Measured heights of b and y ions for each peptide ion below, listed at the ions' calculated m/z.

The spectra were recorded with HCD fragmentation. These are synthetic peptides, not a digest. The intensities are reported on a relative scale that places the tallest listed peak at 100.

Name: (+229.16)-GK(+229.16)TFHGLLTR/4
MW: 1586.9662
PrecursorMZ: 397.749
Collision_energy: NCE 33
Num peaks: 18
175.1190 9 y1
276.1666 7 y2
322.7284 3 b2(2+)
343.8797 15 b5(3+)
348.7112 7 y6(2+)
362.8869 15 b6(3+)
373.2523 25 b3(2+)
389.2507 25 y3
400.5815 2 b7(3+)
438.2762 1 b8(3+)
446.7865 100 b4(2+)
502.3347 11 y4
515.3159 6 b5(2+)
543.8267 9 b6(2+)
559.3562 39 y5
600.3687 1 b7(2+)
696.4152 2 y6
707.4346 1 b9(2+)

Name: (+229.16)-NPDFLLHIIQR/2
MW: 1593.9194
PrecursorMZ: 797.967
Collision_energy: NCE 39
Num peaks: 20
175.1190 38 y1
303.1775 10 y2
333.7059 3 y5(2+)
344.2131 100 b1
416.2616 13 y3
441.2659 8 b2
529.3456 13 y4
533.7978 42 b7(2+)
556.2928 44 b3
590.3398 18 b8(2+)
666.4045 16 y5
703.3613 22 b4
779.4886 11 y6
816.4453 33 b5
892.5727 8 y7
929.5294 65 b6
1039.6411 57 y8
1066.5883 13 b7
1154.6681 6 y9
1251.7208 68 y10

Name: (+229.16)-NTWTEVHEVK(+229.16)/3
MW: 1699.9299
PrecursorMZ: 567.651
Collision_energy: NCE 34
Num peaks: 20
344.2131 5 b1
371.2265 76 y4(2+)
376.2757 42 y1
420.7607 17 y5(2+)
445.2608 10 b2
475.3441 78 y2
485.2820 3 y6(2+)
535.8058 5 y7(2+)
549.2825 33 b7(2+)
604.3867 100 y3
613.8038 31 b8(2+)
631.3401 17 b3
663.3380 5 b9(2+)
732.3878 19 b4
741.4457 44 y4
840.5141 6 y5
861.4304 96 b5
960.4988 65 b6
969.5566 1 y6
1070.6044 1 y7

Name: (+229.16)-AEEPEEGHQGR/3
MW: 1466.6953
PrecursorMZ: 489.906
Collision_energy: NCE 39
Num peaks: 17
175.1190 21 y1
232.1404 17 y2
249.1326 23 y4(2+)
277.6433 9 y5(2+)
301.2073 8 b1
360.1990 31 y3
430.2499 36 b2
455.2123 7 y8(2+)
497.2579 13 y4
554.2794 41 y5
559.2925 100 b3
656.3453 5 b4
683.3220 30 y6
785.3879 18 b5
812.3646 10 y7
909.4173 7 y8
971.4519 8 b7

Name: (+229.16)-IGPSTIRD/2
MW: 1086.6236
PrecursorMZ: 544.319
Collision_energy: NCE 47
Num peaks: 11
290.1459 21 y2
343.2543 77 b1
400.2757 100 b2
403.2299 14 y3
477.8003 8 b7(2+)
504.2776 7 y4
584.3605 63 b4
591.3097 5 y5
685.4082 53 b5
688.3624 17 y6
745.3839 49 y7

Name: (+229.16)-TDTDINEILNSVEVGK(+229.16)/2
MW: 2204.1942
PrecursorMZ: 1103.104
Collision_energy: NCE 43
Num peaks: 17
331.2179 9 b1
376.2757 24 y1
433.2972 45 y2
446.2448 44 b2
532.3656 24 y3
547.2925 12 b3
661.4082 10 y4
662.3195 100 b4
760.4766 7 y5
775.4035 18 b5
847.5087 5 y6
889.4465 29 b6
961.5516 11 y7
1018.4890 52 b7
1131.5731 15 b8
1244.6571 6 b9
1358.7001 5 b10

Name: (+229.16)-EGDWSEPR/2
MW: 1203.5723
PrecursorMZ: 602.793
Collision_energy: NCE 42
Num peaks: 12
175.1190 32 y1
272.1717 100 y2
359.2128 11 b1
401.2143 1 y3
416.2343 4 b2
488.2463 2 y4
531.2612 45 b3
674.3256 19 y5
717.3405 8 b4
804.3726 10 b5
846.3741 4 y7
933.4152 6 b6

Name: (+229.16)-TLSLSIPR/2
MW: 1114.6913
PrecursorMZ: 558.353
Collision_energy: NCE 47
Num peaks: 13
175.1190 58 y1
272.1717 88 y2
331.2179 53 b1
385.2558 10 y3
444.3019 39 b2
472.2878 14 y4
531.3340 100 b3
585.3719 7 y5
644.4180 53 b4
672.4039 16 y6
731.4501 54 b5
785.4880 10 y7
844.5341 2 b6

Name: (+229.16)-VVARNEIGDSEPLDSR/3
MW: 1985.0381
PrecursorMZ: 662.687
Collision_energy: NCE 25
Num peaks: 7
262.1510 100 y2
449.7690 6 b6(2+)
587.3148 11 y5
592.3353 39 b9(2+)
700.3726 17 b11(2+)
803.3893 11 y7
862.9545 78 b14(2+)

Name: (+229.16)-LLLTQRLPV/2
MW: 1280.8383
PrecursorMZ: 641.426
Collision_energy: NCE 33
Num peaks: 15
215.1390 62 y2
328.2231 7 y3
343.2543 48 b1
456.3383 24 b2
477.8185 100 b6(2+)
484.3242 4 y4
534.3605 52 b7(2+)
569.4224 17 b3
582.8870 7 b8(2+)
612.3828 4 y5
670.4701 6 b4
713.4304 7 y6
798.5287 2 b5
826.5145 8 y7
939.5986 15 y8

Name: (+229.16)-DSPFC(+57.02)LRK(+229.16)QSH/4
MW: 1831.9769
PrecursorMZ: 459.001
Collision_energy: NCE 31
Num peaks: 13
156.0768 86 y1
345.1971 29 b1
432.2292 93 b2
442.7668 7 y5(2+)
467.9256 14 y9(3+)
496.9363 7 y10(3+)
499.3088 21 y6(2+)
530.9658 29 b9(3+)
559.9764 100 b10(3+)
579.3242 93 y7(2+)
652.8584 29 y8(2+)
676.3503 7 b4
701.3848 7 y9(2+)